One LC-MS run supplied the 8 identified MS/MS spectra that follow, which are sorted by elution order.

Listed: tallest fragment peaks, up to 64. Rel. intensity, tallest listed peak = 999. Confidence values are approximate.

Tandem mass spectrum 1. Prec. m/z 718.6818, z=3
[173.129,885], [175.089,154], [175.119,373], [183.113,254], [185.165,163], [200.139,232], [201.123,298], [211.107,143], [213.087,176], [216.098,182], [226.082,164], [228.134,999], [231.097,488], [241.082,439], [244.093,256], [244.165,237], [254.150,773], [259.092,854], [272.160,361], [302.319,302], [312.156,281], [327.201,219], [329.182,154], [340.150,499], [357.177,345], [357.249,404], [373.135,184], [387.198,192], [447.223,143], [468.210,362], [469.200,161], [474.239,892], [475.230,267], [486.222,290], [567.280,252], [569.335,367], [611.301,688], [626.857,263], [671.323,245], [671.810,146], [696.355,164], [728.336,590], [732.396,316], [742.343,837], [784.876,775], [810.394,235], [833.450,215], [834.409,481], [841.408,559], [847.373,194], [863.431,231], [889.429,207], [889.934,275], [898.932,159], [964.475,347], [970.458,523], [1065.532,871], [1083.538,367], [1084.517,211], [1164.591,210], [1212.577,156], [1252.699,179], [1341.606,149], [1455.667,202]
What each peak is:
ion	m/z
y(1)	175.119
int VQ-CO	200.139
int NE-CO	216.098
int NE-H2O	226.082
int VQ	228.134
a(2)	231.097
b(2)-H2O	241.082
int NE	244.093
b(2)	259.092
int VQV	327.201
b(3)-H2O	340.150
int EVQ	357.177
int NEE	373.135
b(4)-H2O	468.210
b(4)-NH3	469.200
y(4)	474.239
b(4)	486.222
b(5)-H2O	567.280
y(5)	611.301
y(11)^2	671.323
y(12)^2	728.336
y(6)	742.343
y(13)^2	784.876
y(14)^2	834.409
y(7)	841.408
y(15)-H2O^2	889.429
y(15)-NH3^2	889.934
y(8)	970.458
y(9)-H2O	1065.532
y(9)	1083.538
y(10)	1212.577
y(11)	1341.606
y(12)	1455.667
Peptide: EEVQVLNEELEVMHGQNR with an M+1 precursor
Probability correct: 0.99
Modifications: none; Chemical formula: C89H145N27O33S; Calculated mass: 2152.0219 Da; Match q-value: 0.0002; Observed mass: 2153.024 Da (M+1 peak); Order not shown by the fragments: V3-Q4, G15-N17

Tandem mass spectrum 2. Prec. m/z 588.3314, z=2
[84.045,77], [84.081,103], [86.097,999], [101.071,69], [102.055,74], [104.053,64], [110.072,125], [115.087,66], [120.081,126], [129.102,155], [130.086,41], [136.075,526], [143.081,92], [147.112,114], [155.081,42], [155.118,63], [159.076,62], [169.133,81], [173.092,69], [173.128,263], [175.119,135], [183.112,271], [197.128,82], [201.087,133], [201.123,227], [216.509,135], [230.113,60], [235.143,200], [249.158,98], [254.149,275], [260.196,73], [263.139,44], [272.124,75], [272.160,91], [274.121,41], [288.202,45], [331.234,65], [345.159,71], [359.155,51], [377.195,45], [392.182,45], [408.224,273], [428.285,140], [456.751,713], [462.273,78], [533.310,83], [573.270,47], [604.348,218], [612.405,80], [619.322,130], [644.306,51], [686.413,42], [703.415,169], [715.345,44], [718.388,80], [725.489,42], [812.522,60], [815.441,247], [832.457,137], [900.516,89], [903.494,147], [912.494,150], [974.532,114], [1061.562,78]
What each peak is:
ion	m/z
imm(E-H2O)	84.045
imm(K-NH3)	84.081
imm(L/I)	86.097
imm(E)	102.055
imm(M)	104.053
int AA-CO	115.087
y(1)-H2O	129.102
y(1)-NH3	130.086
int AA	143.081
y(1)	147.112
int SA	159.076
int AE-CO	173.092
a(2)	173.128
b(2)-H2O	183.112
int AE	201.087
b(2)	201.123
int SAA	230.113
b(3)-H2O	254.149
y(2)	260.196
int AAE	272.124
b(3)	272.160
int AAM	274.121
y(3)	331.234
int AAMA	345.159
int SAAE	359.155
y(4)	462.273
y(5)	533.310
y(6)	604.348
y(7)	703.415
y(8)	832.457
y(9)	903.494
y(10)	974.532
y(11)	1061.562
Peptide: LSAAEVAAMAIK with an M+1 precursor
Probability correct: 0.99
Modifications: none; Chemical formula: C51H91N13O16S; Calculated mass: 1173.6427 Da; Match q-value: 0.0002; Observed mass: 1174.648 Da (M+1 peak); Order not shown by the fragments: none

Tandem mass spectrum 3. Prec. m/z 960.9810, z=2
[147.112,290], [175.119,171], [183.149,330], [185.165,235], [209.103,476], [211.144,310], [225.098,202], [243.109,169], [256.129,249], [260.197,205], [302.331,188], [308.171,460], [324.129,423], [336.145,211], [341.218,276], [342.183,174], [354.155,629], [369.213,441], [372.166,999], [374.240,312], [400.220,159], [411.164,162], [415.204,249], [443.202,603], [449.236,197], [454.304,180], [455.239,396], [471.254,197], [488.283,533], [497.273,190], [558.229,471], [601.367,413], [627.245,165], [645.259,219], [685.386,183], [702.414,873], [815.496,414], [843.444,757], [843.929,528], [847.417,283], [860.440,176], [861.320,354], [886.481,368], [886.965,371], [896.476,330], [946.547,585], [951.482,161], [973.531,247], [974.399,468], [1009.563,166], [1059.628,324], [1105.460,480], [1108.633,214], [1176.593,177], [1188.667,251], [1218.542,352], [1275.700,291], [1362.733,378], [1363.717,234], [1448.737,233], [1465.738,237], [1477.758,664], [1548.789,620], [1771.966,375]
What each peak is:
ion	m/z
y(1)	147.112
int HA	209.103
int SH	225.098
y(2)	260.197
int HAD	324.129
b(3)-H2O	354.155
b(3)	372.166
y(3)	374.240
int SHAD	411.164
b(4)	443.202
y(4)-NH3	471.254
y(4)	488.283
b(5)	558.229
y(5)	601.367
b(6)-H2O	627.245
b(6)	645.259
y(6)-NH3	685.386
y(6)	702.414
y(7)	815.496
y(8)	946.547
precursor-H2O^2	951.482
y(9)	1059.628
b(10)	1105.460
y(10)	1188.667
b(11)	1218.542
y(11)	1275.700
y(12)	1362.733
y(13)	1477.758
y(14)	1548.789
Peptide: FSHADSSEIMITLNNLK with an M+1 precursor
Probability correct: 0.99
Modifications: none; Chemical formula: C83H134N22O28S; Calculated mass: 1918.9459 Da; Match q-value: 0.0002; Observed mass: 1919.947 Da (M+1 peak); Order not shown by the fragments: F1-H3

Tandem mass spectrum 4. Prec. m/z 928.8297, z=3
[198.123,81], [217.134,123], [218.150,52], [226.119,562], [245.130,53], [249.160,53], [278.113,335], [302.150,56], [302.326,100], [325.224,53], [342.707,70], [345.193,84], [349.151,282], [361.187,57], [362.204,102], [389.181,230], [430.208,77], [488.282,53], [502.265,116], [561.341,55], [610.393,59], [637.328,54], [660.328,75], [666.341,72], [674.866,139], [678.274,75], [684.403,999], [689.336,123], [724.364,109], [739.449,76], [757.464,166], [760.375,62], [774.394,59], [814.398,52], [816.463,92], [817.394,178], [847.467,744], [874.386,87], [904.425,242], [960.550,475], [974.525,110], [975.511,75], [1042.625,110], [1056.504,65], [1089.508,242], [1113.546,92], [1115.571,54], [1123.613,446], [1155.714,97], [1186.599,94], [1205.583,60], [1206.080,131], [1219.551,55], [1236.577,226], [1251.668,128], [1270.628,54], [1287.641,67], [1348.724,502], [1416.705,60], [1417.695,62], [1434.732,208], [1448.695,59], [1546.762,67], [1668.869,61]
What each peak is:
ion	m/z
int PQ-CO	198.123
int FP-CO	217.134
int PQ	226.119
int FP	245.130
b(2)	278.113
int PVK	325.224
y(6)^2	342.707
b(3)	349.151
int PQY	389.181
b(4)-H2O	430.208
y(4)	488.282
int PQYL	502.265
int PVKIAT	610.393
y(11)^2	674.866
b(6)	678.274
y(6)	684.403
y(7)	847.467
b(8)	874.386
y(8)	960.550
b(10)	1115.571
y(9)	1123.613
b(11)	1186.599
y(10)	1251.668
b(12)-NH3	1270.628
y(11)	1348.724
b(13)-H2O	1416.705
b(13)-NH3	1417.695
b(13)	1434.732
Peptide: YNAVDDPVKIATFPQYLYPVALER with an M+2 precursor
Probability correct: 0.90
Modifications: none; Chemical formula: C131H196N30O37; Calculated mass: 2781.4378 Da; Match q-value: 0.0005; Observed mass: 2783.467 Da (M+2 peak); Order not shown by the fragments: Y1-N2, V4-D6, P7-V8, K9-I10, T12-F13, P19-V20, A21-R24

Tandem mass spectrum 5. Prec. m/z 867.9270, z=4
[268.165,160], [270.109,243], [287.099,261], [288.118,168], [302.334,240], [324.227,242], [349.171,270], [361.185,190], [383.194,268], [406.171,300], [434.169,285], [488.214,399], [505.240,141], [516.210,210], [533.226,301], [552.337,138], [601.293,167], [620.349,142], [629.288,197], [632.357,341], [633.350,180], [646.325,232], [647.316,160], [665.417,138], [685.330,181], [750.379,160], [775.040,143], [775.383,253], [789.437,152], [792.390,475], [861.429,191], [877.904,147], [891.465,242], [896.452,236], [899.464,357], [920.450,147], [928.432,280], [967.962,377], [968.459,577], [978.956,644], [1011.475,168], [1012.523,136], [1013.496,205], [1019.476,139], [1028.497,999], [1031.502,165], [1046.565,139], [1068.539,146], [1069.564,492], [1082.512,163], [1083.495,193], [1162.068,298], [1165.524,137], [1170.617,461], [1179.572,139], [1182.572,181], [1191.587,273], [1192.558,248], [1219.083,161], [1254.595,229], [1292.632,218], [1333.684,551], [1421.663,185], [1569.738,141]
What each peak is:
ion	m/z
int PGI	268.165
int TDA-H2O	270.109
b(3)	287.099
int TDA	288.118
y(3)	349.171
int NFV	361.185
a(4)	406.171
b(4)	434.169
a(5)	505.240
b(5)-NH3	516.210
b(5)	533.226
b(6)-NH3	629.288
b(6)	646.325
y(22)^3	775.040
y(8)	792.390
y(16)^2	877.904
y(9)	891.465
y(17)^2	928.432
y(18)^2	978.956
y(10)-NH3	1011.475
b(10)-H2O	1013.496
y(19)-H2O^2	1019.476
y(19)^2	1028.497
b(10)	1031.502
y(22)^2	1162.068
y(11)	1191.587
y(24)^2	1219.083
y(25)^2	1254.595
y(12)	1292.632
y(13)	1421.663
Peptide: GDNFVIVTNAGGPGIVTTDAFETYHVGMAALSDK with an M+1 precursor
Probability correct: 0.98
Modifications: none; Chemical formula: C153H235N39O51S; Calculated mass: 3466.6715 Da; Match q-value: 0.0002; Observed mass: 3467.679 Da (M+1 peak); Order not shown by the fragments: G1-N3, V7-N9, P13-I15, D19-F21, Y24-H25, G27-L31, S32-K34

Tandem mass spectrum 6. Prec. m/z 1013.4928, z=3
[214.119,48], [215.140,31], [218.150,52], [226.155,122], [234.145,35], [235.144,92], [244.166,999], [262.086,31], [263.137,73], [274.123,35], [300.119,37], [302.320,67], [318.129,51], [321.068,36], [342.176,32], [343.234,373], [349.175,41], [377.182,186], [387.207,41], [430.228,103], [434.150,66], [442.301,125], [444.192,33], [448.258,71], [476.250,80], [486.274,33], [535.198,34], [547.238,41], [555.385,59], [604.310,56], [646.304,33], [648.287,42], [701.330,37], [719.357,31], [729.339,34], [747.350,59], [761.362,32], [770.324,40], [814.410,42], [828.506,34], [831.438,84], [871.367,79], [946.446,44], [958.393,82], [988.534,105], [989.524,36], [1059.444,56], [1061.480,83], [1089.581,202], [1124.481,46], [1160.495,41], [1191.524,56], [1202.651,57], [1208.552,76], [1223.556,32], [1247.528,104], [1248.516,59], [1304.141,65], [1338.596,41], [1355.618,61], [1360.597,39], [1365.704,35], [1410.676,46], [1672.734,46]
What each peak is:
ion	m/z
int VN	214.119
int LT	215.140
y(2)-H2O	226.155
a(2)	235.144
y(2)	244.166
int TC(cam)	262.086
b(2)	263.137
int C(cam)L	274.123
int TTD-H2O	300.119
int TTD	318.129
int C(cam)C(cam)	321.068
int NVQ	342.176
y(3)	343.234
b(3)	377.182
int C(cam)LI	387.207
int C(cam)C(cam)L	434.150
y(4)	442.301
b(4)	476.250
int C(cam)LIV	486.274
int LTC(cam)C(cam)	535.198
int C(cam)C(cam)LI	547.238
y(5)	555.385
b(5)	604.310
b(6)-NH3	701.330
b(7)-NH3	814.410
y(7)	828.506
b(7)	831.438
b(8)	946.446
y(8)	988.534
b(9)	1061.480
y(9)	1089.581
b(10)-NH3	1191.524
y(10)	1202.651
b(10)	1208.552
b(11)-NH3	1338.596
b(11)	1355.618
y(11)	1365.704
b(14)	1672.734
Peptide: YVNVQNLDDFFTTDYLTC(cam)C(cam)LIVVPK with an M+1 precursor
Probability correct: 0.99
Modifications: carbamidomethylation on C18 and carbamidomethylation on C19; Chemical formula: C138H209N31O42S2; Calculated mass: 3036.4613 Da; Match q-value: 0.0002; Observed mass: 3037.457 Da (M+1 peak); Order not shown by the fragments: Y1-V2, N6-L7, T12-D14, C19-L20, P24-K25

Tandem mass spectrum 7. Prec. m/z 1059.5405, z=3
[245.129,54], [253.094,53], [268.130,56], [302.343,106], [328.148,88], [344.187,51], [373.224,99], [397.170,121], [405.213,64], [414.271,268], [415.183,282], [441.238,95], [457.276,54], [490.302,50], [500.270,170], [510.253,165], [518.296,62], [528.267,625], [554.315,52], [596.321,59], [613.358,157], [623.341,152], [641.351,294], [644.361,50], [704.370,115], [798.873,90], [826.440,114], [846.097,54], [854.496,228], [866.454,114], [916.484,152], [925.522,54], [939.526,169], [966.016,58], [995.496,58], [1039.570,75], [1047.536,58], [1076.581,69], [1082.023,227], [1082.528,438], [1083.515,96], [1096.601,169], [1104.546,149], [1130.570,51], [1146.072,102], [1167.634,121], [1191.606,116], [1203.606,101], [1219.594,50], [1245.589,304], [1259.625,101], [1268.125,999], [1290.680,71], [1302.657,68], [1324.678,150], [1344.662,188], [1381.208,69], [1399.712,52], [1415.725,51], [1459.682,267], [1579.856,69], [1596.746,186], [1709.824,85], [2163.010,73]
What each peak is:
ion	m/z
int PF	245.129
int HD	253.094
b(3)-H2O	268.130
int PTE	328.148
int PFK	373.224
b(4)-H2O	397.170
b(4)	415.183
a(5)	500.270
b(5)-H2O	510.253
b(5)	528.267
int PTELI	554.315
a(6)	613.358
b(6)-H2O	623.341
b(6)	641.351
int PNELLH	704.370
y(12)^2	798.873
y(6)	866.454
b(16)^2	916.484
b(17)^2	966.016
y(7)	995.496
b(18)^2	1047.536
y(17)^2	1082.023
y(8)	1082.528
y(18)^2	1146.072
y(19)^2	1219.594
y(9)	1245.589
y(20)-NH3^2	1259.625
y(20)^2	1268.125
y(21)^2	1324.678
y(10)	1344.662
y(22)^2	1381.208
y(11)	1459.682
b(14)	1579.856
y(12)	1596.746
y(13)	1709.824
Peptide: SPTELIPFKPNELLHDVYSEYTQWIR with an M+1 precursor
Probability correct: 0.99
Modifications: none; Chemical formula: C148H219N35O43; Calculated mass: 3174.6026 Da; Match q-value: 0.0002; Observed mass: 3175.600 Da (M+1 peak); Order not shown by the fragments: S1-E4, P10-L13, Y21-R26

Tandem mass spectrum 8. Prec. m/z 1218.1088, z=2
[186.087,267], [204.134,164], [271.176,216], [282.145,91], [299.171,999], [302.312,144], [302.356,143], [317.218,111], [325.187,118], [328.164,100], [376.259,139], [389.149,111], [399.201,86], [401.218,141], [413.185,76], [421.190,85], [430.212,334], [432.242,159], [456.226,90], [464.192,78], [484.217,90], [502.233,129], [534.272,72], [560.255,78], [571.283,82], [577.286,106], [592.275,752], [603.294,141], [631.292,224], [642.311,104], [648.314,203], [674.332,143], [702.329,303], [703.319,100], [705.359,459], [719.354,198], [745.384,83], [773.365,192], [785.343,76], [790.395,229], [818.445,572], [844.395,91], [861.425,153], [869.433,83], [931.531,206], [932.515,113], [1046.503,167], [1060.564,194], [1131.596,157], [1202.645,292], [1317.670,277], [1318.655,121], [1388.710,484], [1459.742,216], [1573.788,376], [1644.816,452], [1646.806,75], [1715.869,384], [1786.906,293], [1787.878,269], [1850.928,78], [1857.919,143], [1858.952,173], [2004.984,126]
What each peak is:
ion	m/z
b(2)	186.087
y(2)	204.134
a(3)	271.176
b(3)-NH3	282.145
b(3)	299.171
y(3)	317.218
int AAAN	328.164
int IC(cam)D	389.149
b(4)-NH3	413.185
int MFAA	421.190
b(4)	430.212
y(4)	432.242
int LIC(cam)D	502.233
b(5)-NH3	560.255
b(5)	577.286
y(5)	592.275
b(6)-NH3	631.292
b(6)	648.314
b(7)-NH3	702.329
y(6)	705.359
b(7)	719.354
b(8)-NH3	773.365
b(8)	790.395
y(7)	818.445
b(9)-NH3	844.395
b(9)	861.425
y(8)	931.531
b(11)	1046.503
y(9)	1060.564
y(10)	1131.596
y(11)	1202.645
y(12)	1317.670
y(13)	1388.710
y(14)	1459.742
y(15)	1573.788
y(16)	1644.816
y(17)	1715.869
y(18)	1786.906
y(19)	1857.919
y(20)	2004.984
Peptide: NALMFAAAANAADAAEILIC(cam)DLGK with an M+1 precursor
Probability correct: 0.99
Modifications: carbamidomethylation on C20; Chemical formula: C105H172N28O34S2; Calculated mass: 2433.2032 Da; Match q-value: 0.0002; Observed mass: 2434.203 Da (M+1 peak); Order not shown by the fragments: N1-A2, G23-K24

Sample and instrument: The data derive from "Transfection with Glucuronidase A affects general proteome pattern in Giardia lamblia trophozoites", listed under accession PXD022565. The sample derives from Giardia duodenalis assemblage B. Sample conditions: strain: WBC6; material: trophozoites; genotype: wild type (untransfected); medium: modified TYI-S-33. The sample was digested using trypsin. MS2 spectra: HCD, acquired on Q Exactive HF.